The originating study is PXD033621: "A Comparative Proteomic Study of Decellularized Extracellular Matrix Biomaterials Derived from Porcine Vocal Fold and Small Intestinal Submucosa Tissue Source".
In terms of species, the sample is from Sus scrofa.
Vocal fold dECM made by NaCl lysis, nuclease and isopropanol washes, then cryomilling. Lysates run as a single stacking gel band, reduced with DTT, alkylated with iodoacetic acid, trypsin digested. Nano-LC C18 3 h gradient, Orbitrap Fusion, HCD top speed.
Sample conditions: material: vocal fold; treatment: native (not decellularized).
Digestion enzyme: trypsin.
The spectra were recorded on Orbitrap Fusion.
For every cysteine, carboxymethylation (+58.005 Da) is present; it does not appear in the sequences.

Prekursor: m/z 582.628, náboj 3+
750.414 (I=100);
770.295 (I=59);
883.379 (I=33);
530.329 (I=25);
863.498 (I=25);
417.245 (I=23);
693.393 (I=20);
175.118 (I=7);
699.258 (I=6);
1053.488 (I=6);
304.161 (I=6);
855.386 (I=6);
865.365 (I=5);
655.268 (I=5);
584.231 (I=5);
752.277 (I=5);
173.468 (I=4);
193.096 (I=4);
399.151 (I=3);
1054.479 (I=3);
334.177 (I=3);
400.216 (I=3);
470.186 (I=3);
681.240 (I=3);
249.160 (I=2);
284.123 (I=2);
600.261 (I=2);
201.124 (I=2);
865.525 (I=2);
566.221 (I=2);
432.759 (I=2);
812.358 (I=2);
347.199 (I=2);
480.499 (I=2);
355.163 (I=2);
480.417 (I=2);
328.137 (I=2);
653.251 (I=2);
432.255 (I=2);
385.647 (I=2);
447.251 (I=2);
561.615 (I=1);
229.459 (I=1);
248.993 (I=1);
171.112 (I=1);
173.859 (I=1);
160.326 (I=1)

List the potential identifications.
APADDGGADILGYILER 99%

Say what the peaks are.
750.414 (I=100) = y6;
770.295 (I=59) = b9;
883.379 (I=33) = b10;
530.329 (I=25) = y4;
863.498 (I=25) = y7;
417.245 (I=23) = y3;
693.393 (I=20) = y5;
175.118 (I=7) = y1;
699.258 (I=6) = ?;
1053.488 (I=6) = b12;
304.161 (I=6) = y2;
855.386 (I=6) = a10;
865.365 (I=5) = b10-H2O;
655.268 (I=5) = b8;
584.231 (I=5) = b7;
752.277 (I=5) = b9-H2O;
173.468 (I=4) = ?;
193.096 (I=4) = ?;
399.151 (I=3) = int(PADD);
1054.479 (I=3) = ?;
334.177 (I=3) = int(LGY);
400.216 (I=3) = y3-NH3;
470.186 (I=3) = b5;
681.240 (I=3) = ?;
249.160 (I=2) = ?;
284.123 (I=2) = int(PAD);
600.261 (I=2) = ?;
201.124 (I=2) = ?;
865.525 (I=2) = ?;
566.221 (I=2) = b7-H2O;
432.759 (I=2) = ?;
812.358 (I=2) = ?;
347.199 (I=2) = y5^2;
480.499 (I=2) = ?;
355.163 (I=2) = b4;
480.417 (I=2) = ?;
328.137 (I=2) = ?;
653.251 (I=2) = ?;
432.255 (I=2) = y7^2;
385.647 (I=2) = ?;
447.251 (I=2) = ?;
561.615 (I=1) = ?;
229.459 (I=1) = ?;
248.993 (I=1) = ?;
171.112 (I=1) = int(LG);
173.859 (I=1) = ?;
160.326 (I=1) = ?

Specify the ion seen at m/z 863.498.
The m/z 863.498 peak is y7, meaning the last 7 residues (LGYILER), charge 1+.

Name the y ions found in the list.
y1, y2, y3, y4, y5, y6 and y7.

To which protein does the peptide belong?
Titin (A0A480SN35), residues 25026 to 25042; the same sequence is also encoded elsewhere (other genes: 18).